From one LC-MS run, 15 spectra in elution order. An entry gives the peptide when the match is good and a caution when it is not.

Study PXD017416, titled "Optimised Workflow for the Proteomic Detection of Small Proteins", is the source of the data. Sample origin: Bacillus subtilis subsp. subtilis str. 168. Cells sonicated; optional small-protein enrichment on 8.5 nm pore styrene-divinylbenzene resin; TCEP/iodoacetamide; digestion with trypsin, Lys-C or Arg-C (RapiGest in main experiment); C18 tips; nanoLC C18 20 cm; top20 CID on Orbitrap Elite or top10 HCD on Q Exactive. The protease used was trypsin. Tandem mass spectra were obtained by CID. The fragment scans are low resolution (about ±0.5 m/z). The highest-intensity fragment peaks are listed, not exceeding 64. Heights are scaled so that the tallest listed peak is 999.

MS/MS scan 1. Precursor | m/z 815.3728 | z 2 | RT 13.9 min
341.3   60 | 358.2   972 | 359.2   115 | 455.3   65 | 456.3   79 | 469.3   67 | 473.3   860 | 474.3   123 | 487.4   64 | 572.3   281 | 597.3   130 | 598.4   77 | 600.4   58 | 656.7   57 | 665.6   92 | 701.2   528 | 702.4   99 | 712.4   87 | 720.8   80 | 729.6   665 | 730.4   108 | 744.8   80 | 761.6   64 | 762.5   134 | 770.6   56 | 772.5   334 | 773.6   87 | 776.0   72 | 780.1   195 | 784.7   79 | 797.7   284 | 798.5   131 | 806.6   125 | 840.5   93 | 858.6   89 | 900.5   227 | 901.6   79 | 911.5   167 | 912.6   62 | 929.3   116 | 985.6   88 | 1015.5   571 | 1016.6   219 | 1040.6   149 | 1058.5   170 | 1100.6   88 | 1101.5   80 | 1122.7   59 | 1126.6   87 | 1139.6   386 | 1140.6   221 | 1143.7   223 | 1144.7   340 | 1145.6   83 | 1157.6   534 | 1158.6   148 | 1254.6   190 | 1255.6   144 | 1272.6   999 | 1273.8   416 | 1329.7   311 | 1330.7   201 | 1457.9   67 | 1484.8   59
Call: ATGAGQ[+0.9840]QDQAEVDPNK
Conf.: weak
Other candidates: ATGAGQQ[+0.9840]DQAEVDPNK (very weak)
The fragments leave the site open.
Fragment ions (best match): 341.3: y3-17 | 358.2: y3 or b5 | 455.3: y4-18 | 456.3: y4-17 | 469.3: b6-18 | 473.3: y4 | 474.3: y4 isotope | 487.4: b6 | 572.3: y5 | 597.3: b7-18 | 665.6: y12^2 | 701.2: y6 | 702.4: y6 isotope | 729.6: y14^2 | 772.5: y7 | 773.6: y7 isotope | 780.1: y15^2 | 806.6: prec-18^2 | 900.5: y8 | 901.6: y8 isotope | 911.5: b10-18 | 912.6: b10-18 isotope | 1015.5: y9 | 1016.6: y9 isotope | 1058.5: b11 | 1126.6: y10-17 | 1139.6: b12-18 | 1140.6: b12-18 isotope | 1143.7: y10 | 1157.6: b12 | 1158.6: b12 isotope | 1254.6: b13-18 or y11-18 | 1272.6: y11 | 1273.8: y11 isotope | 1329.7: y12 | 1330.7: y12 isotope | 1457.9: y14

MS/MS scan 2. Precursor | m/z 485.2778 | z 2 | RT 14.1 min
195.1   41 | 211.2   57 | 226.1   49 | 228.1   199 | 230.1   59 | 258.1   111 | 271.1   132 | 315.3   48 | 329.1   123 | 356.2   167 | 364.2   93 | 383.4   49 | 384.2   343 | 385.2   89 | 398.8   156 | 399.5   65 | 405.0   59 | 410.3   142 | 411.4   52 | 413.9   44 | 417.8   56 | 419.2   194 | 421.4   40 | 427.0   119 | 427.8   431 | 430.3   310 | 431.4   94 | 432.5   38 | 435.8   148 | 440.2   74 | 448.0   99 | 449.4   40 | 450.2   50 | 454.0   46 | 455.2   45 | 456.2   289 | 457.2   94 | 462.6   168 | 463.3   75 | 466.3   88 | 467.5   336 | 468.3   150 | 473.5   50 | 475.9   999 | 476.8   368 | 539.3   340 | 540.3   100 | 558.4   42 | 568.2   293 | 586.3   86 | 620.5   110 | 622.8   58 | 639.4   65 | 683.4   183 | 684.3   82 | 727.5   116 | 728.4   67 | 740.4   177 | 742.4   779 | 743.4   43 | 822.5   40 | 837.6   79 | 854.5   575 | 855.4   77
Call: VQGVRVTNP
Conf.: very strong
PTMs: none; Chemical formula: C41H72N14O13; Calculated mass: 968.5403 Da; Bond coverage: 7 of 8
Fragment ions: 211.2: b2-17 | 228.1: b2 | 230.1: y2 | 356.2: a4 | 384.2: b4 | 385.2: b4 isotope | 427.8: b8^2 | 430.3: y4 | 431.4: y4 isotope | 435.8: y8^2 | 475.9: prec-18^2 | 586.3: y5 | 639.4: b6 | 740.4: b7 | 742.4: y7 | 743.4: y7 isotope | 837.6: b8-17 | 854.5: b8 | 855.4: b8 isotope

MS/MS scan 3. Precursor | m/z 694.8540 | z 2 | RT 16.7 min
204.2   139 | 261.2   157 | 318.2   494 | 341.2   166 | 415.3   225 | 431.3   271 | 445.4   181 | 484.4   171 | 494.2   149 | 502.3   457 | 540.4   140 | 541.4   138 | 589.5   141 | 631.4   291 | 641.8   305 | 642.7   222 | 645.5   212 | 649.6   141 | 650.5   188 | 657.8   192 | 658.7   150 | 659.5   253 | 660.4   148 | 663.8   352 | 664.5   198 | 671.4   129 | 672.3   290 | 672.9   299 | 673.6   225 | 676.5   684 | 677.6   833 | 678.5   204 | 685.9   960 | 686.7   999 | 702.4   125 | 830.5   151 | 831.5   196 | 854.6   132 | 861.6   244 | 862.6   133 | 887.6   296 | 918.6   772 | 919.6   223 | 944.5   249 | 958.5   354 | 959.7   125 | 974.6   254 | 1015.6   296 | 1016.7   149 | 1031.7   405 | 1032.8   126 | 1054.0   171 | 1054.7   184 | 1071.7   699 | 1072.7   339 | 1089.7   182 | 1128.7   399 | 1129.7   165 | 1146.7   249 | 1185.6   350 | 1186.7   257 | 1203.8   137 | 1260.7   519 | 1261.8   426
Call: unassigned

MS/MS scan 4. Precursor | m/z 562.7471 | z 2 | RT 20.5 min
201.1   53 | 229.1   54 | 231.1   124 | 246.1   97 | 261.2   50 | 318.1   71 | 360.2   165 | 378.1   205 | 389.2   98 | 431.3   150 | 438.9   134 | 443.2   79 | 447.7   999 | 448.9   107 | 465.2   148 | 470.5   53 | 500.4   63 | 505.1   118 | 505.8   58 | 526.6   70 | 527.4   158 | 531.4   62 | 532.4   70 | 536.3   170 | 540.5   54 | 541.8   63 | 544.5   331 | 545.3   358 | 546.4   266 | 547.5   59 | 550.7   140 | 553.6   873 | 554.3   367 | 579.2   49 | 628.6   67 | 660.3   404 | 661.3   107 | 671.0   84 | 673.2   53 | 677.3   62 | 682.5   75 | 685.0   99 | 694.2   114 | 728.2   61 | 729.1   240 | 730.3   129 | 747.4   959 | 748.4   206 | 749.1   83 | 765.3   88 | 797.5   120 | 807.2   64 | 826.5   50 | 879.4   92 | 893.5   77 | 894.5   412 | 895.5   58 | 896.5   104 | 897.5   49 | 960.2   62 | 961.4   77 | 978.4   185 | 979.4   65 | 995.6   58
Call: DDFSNDANVK
Conf.: very strong
PTMs: none; Chemical formula: C46H69N13O20; Calculated mass: 1123.4782 Da; Bond coverage: 8 of 9
Fragment ions: 231.1: b2 | 246.1: y2 | 360.2: y3 | 378.1: b3 | 431.3: y4 | 438.9: y8-18^2 | 447.7: y8^2 | 465.2: b4 | 553.6: prec-18^2 | 579.2: b5 | 660.3: y6 | 661.3: y6 isotope | 677.3: b6-17 | 694.2: b6 | 747.4: y7 | 748.4: y7 isotope | 765.3: b7 | 879.4: b8 | 894.5: y8 | 895.5: y8 isotope | 961.4: b9-17 | 978.4: b9 | 979.4: b9 isotope

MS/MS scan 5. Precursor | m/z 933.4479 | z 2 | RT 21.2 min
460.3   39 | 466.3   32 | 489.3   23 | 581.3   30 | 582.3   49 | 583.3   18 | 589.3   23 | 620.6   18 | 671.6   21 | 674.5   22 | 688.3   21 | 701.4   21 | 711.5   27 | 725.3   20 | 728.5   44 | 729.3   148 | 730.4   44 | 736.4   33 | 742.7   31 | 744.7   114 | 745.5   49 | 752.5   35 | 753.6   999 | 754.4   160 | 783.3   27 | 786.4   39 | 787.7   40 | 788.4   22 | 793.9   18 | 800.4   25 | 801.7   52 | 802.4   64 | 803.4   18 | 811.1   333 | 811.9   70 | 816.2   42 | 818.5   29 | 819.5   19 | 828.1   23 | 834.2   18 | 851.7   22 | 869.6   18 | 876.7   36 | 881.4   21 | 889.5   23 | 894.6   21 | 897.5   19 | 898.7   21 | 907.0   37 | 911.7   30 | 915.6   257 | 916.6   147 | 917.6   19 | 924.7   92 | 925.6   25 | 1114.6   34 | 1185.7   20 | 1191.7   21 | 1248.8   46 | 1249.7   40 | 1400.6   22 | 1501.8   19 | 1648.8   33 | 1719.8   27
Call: NMN[+0.9840]GTVGPRGEASQTFAK
Conf.: strong
PTMs: deamidation on N3; Chemical formula: C77H124N24O28S; Calculated mass: 1864.8738 Da; Bond coverage: 13 of 17
Fragment ions: 466.3: y4 | 674.5: y13^2 | 744.7: y15-18^2 or a8 | 752.5: y7 | 753.6: y15^2 | 811.1: y16^2 | 876.7: y17^2 | 881.4: y8 | 924.7: prec-18^2 | 1114.6: b11 | 1185.7: b12 | 1191.7: y11 | 1248.8: y12 | 1249.7: y12 isotope | 1400.6: b14 | 1501.8: b15 | 1648.8: b16 | 1719.8: b17

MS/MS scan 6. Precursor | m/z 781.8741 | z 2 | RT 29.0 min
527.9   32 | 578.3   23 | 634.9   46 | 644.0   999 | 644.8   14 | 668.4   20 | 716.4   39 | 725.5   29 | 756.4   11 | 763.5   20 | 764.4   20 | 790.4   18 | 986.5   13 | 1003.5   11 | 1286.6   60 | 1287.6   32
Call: IYPGENVGRGGDDTL
Conf.: strong
PTMs: none; Chemical formula: C66H103N19O25; Calculated mass: 1561.7372 Da; Bond coverage: 2 of 14
Fragment ions: 634.9: y13-18^2 | 644.0: y13^2 | 725.5: y14^2 | 756.4: b7-17 | 1286.6: y13 | 1287.6: y13 isotope

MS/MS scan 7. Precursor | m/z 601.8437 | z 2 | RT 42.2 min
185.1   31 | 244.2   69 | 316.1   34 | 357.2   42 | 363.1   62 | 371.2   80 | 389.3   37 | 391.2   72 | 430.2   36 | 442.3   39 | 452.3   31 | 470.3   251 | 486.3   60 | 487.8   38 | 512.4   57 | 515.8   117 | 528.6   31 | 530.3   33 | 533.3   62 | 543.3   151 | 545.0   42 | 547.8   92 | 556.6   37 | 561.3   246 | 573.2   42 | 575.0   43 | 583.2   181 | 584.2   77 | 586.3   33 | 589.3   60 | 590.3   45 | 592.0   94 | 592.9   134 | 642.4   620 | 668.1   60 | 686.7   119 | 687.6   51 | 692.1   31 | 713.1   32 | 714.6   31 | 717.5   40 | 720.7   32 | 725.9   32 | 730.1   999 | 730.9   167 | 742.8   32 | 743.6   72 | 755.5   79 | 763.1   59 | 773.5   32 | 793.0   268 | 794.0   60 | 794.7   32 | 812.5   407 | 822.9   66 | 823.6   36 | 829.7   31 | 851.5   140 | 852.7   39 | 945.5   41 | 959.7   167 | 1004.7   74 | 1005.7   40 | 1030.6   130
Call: TAAFGIPLVE[+57.0215]K
Conf.: moderate
Fragment ions: 244.2: b3 | 316.1: y2-17 | 363.1: a4 | 391.2: b4 | 430.2: b5-18 | 515.8: y9^2 | 543.3: b6-18 | 561.3: b6 | 592.9: prec-18^2 | 642.4: y5 | 755.5: y6 | 812.5: y7 | 959.7: y8 | 1030.6: y9

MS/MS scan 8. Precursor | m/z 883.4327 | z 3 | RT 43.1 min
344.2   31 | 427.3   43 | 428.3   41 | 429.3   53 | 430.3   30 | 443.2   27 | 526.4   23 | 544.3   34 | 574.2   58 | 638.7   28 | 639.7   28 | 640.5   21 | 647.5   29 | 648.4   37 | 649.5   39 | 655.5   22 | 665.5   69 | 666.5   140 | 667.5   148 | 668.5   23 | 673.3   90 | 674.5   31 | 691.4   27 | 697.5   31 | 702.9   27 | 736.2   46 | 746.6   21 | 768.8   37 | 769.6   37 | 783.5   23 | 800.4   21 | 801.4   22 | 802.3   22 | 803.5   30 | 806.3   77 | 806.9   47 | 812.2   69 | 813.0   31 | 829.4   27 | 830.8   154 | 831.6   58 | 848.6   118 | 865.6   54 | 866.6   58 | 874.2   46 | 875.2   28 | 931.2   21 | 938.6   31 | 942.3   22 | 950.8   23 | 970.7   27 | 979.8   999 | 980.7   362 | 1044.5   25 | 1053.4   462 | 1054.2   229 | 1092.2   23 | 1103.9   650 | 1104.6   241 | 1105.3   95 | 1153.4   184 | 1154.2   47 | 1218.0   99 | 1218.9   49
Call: no peptide assigned

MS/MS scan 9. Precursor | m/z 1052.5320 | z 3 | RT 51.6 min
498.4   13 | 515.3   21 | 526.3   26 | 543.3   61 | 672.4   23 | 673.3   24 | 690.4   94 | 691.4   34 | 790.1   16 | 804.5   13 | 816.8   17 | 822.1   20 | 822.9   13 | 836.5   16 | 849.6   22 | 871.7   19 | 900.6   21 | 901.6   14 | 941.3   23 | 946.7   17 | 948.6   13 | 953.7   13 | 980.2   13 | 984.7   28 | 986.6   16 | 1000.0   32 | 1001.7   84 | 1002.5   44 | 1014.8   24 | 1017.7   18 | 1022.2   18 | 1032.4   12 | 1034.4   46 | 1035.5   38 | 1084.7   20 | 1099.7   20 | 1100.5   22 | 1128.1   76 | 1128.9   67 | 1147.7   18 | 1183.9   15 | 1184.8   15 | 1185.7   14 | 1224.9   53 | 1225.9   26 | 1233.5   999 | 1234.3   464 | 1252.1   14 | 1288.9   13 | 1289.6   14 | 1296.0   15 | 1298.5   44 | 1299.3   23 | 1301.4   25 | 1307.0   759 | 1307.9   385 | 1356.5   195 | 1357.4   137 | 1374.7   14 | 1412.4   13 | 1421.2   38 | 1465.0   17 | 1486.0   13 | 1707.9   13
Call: SDLQVFPIGLGTNAVGGHNLYPN[+0.9840]LNEETGK
Conf.: weak
Other candidates: SDLQVFPIGLGTNAVGGHN[+0.9840]LYPNLNEETGK (very weak); SDLQVFPIGLGTNAVGGHNLYPNLNEETGK as its M+1 isotope (very weak); SDLQVFPIGLGTNAVGGHNLYPNLN[+0.9840]EETGK (very weak)
Fragment ions (best match): 515.3: a5 | 526.3: b5-17 | 543.3: b5 | 672.4: b6-18 | 673.3: b6-17 | 690.4: b6 | 691.4: b6 isotope | 900.6: b8 | 901.6: b8 isotope | 1100.5: y21^2 | 1224.9: y24-18^2 | 1233.5: y24^2 | 1307.0: y25^2 | 1356.5: y26^2

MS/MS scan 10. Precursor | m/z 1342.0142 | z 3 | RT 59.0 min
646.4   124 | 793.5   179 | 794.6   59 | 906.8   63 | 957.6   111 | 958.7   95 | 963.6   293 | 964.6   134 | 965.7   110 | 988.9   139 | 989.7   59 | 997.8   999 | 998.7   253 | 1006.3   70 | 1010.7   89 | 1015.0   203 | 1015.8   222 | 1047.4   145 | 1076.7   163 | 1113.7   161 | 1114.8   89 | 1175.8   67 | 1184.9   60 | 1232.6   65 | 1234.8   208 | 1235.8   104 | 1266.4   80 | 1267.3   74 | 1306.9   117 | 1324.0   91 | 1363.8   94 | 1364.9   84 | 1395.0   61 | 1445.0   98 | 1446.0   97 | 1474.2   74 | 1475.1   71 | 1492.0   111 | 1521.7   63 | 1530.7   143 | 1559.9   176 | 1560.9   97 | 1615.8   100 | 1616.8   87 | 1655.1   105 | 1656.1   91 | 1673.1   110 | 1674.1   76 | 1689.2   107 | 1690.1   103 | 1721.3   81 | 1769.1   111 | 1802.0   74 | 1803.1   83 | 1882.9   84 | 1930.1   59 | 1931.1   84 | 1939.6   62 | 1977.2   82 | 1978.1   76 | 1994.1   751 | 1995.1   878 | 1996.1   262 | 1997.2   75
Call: GQIERPYIGVSMLDLEQVPQNYQ[+0.9840]EGTLGLFGSQLNK as its M+1 isotope
Conf.: moderate
Other candidates: GQ[+0.9840]IERPYIGVSMLDLEQVPQNYQEGTLGLFGSQLNK as its M+1 isotope (very weak)
Fragment ions (best match): 646.4: y6 | 793.5: y7 | 794.6: y7 isotope | 906.8: y8 | 957.6: b8 | 963.6: y9 | 964.6: y9 isotope | 997.8: y18^2 | 1006.3: b18-18^2 | 1015.0: b18^2 | 1076.7: y10 | 1113.7: b10 | 1114.8: b10 isotope | 1175.8: b21-18^2 | 1184.9: b21^2 | 1232.6: y22^2 | 1234.8: y12 | 1235.8: y12 isotope | 1266.4: b22^2 | 1363.8: y13 | 1364.9: y13 isotope | 1445.0: b13 | 1446.0: b13 isotope | 1474.2: b26^2 | 1530.7: b27^2 | 1559.9: b14 | 1560.9: b14 isotope | 1615.8: b29^2 | 1673.1: b15 | 1674.1: b15 isotope | 1802.0: b16 | 1803.1: b16 isotope | 1930.1: b17

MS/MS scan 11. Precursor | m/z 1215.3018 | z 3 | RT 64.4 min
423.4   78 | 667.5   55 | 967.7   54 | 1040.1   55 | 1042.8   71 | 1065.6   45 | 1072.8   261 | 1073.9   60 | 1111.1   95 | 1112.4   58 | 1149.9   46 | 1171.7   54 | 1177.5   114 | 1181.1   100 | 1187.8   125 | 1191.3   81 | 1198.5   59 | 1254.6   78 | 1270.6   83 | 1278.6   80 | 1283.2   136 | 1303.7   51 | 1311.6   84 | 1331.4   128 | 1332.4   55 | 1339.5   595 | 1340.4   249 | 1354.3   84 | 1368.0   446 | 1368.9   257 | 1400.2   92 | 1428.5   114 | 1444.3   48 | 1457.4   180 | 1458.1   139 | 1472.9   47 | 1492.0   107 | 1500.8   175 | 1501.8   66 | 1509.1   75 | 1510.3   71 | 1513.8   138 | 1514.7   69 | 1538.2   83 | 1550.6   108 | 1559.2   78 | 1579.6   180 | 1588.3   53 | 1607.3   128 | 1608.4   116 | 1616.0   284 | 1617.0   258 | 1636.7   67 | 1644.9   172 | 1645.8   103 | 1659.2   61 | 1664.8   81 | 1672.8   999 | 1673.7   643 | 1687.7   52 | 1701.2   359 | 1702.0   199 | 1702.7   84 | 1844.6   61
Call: no reliable match

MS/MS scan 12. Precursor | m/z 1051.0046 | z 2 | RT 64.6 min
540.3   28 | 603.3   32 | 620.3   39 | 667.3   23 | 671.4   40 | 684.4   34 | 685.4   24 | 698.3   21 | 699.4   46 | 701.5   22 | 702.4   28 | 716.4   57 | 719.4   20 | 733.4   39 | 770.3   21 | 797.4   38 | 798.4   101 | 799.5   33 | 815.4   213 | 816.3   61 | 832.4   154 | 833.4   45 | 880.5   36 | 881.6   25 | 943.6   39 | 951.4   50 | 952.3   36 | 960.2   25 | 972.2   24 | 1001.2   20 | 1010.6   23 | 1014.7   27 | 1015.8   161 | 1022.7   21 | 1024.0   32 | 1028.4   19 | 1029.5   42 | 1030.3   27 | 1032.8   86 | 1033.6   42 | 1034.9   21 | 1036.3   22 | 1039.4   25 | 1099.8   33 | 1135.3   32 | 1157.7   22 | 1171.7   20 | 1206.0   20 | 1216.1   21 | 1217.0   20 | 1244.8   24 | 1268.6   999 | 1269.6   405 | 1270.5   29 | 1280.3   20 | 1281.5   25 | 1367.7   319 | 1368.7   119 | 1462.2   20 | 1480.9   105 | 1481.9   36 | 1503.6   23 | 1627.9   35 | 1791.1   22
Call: MNLNFIVPDINMTFGDMK as its M+1 isotope
Conf.: strong
PTMs: none; Chemical formula: C93H146N22O27S3; Calculated mass: 2098.9890 Da; Bond coverage: 7 of 17
Fragment ions: 603.3: b5-17 | 620.3: b5 | 684.4: y12^2 | 698.3: y6 | 716.4: b6-17 | 733.4: b6 | 815.4: b7-17 | 816.3: b7-17 isotope | 832.4: b7 | 833.4: b7 isotope | 943.6: y8 | 1039.4: y9-17 | 1157.7: b10 | 1171.7: y10 | 1268.6: y11 | 1269.6: y11 isotope | 1367.7: y12 | 1368.7: y12 isotope | 1480.9: y13 | 1481.9: y13 isotope | 1627.9: y14

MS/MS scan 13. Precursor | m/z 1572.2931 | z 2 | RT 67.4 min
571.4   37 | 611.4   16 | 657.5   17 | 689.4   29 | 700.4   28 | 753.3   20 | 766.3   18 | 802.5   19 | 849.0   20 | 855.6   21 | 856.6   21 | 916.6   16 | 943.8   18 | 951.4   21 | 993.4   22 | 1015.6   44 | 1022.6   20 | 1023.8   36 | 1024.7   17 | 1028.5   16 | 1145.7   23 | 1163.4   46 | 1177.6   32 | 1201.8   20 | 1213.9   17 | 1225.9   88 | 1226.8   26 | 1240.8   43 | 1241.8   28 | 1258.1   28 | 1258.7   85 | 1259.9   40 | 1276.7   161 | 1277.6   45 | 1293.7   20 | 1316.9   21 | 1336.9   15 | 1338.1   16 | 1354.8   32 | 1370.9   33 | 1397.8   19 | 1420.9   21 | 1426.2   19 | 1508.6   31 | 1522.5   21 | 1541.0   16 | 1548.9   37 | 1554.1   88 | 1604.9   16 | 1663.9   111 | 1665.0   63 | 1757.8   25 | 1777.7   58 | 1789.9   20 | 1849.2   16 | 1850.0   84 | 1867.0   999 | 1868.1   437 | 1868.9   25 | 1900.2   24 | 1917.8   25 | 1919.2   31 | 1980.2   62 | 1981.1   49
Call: VSESGVESLGFAIPSNDVEPIVDQLLQ[+0.9840]NGK as its M+1 isotope
Conf.: moderate
Other candidates: VSESGVESLGFAIPSN[+0.9840]DVEPIVDQLLQN[+0.9840]GK (very weak)
Fragment ions (best match): 1015.6: y9 | 1145.7: b12-18 | 1225.9: y11 | 1226.8: y11 isotope | 1258.7: b13-18 | 1259.9: b13-18 isotope | 1276.7: b13 | 1277.6: b13 isotope | 1354.8: y12 | 1370.9: y26^2 | 1522.5: y29^2 | 1850.0: y17-17 | 1867.0: y17 | 1868.1: y17 isotope | 1917.8: b19 | 1980.2: y18 | 1981.1: y18 isotope

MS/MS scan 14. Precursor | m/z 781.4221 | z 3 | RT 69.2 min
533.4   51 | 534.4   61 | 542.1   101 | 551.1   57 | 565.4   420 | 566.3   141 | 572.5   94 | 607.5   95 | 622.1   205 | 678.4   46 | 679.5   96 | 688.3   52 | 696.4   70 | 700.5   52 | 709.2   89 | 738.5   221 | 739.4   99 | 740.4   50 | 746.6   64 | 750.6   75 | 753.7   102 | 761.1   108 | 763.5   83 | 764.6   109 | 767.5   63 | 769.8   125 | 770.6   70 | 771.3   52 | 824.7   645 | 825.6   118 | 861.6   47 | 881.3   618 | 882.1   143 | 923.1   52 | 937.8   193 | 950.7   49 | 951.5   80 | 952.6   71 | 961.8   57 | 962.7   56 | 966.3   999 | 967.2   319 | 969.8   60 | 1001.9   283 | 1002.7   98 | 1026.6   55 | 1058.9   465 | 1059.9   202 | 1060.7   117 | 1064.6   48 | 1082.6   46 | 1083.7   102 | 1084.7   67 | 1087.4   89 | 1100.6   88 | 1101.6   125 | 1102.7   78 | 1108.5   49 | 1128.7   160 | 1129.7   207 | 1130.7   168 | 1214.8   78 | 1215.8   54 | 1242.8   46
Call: IDQSLDITTILPAVQ[+0.9840]EAIESGK
Conf.: very weak
Other candidates: IDQSLDITTILPAVQEAIESGK as its M+1 isotope (very weak)
The extra dalton could be deamidation or an isotope peak.
Fragment ions (best match): 533.4: y5 | 565.4: y11^2 | 607.5: b11^2 | 622.1: y12^2 | 678.4: y13^2 | 1026.6: b19^2 | 1082.6: b10-18 | 1100.6: b10 | 1129.7: y11 | 1130.7: y11 isotope | 1242.8: y12

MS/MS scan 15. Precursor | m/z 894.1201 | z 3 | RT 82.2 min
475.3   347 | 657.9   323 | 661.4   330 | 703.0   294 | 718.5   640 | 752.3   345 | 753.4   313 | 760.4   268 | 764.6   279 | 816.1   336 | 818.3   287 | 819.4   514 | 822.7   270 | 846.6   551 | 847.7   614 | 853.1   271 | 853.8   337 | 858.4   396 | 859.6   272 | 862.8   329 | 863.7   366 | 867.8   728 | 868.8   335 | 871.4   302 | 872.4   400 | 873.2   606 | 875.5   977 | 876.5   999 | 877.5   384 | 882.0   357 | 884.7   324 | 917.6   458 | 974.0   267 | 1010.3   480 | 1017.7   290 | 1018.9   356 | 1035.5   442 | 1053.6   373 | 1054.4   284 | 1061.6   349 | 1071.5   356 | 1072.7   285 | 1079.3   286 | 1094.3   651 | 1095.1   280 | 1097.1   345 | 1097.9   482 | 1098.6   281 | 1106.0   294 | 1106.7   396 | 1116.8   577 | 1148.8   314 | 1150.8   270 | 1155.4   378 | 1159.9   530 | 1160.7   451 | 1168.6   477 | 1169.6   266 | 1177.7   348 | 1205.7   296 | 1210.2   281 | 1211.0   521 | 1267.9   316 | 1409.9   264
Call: IELIASENFVSEAVMEAQGSVLTNK as its M+1 isotope
Conf.: weak
Other candidates: IELIASEN[+0.9840]FVSEAVMEAQGSVLTNK (very weak)
The extra dalton could be deamidation or an isotope peak.
Fragment ions (best match): 475.3: y4 | 661.4: y6 | 718.5: y7 | 752.3: b14^2 | 846.6: y8 | 882.0: b16^2 | 917.6: y9 | 1010.3: b19^2 | 1017.7: b9 | 1053.6: b20^2 | 1098.6: b10-18 | 1106.0: y21^2 | 1116.8: b10 | 1150.8: b22-18^2 | 1159.9: b22^2 | 1177.7: y11 | 1210.2: b23^2 or y23-18^2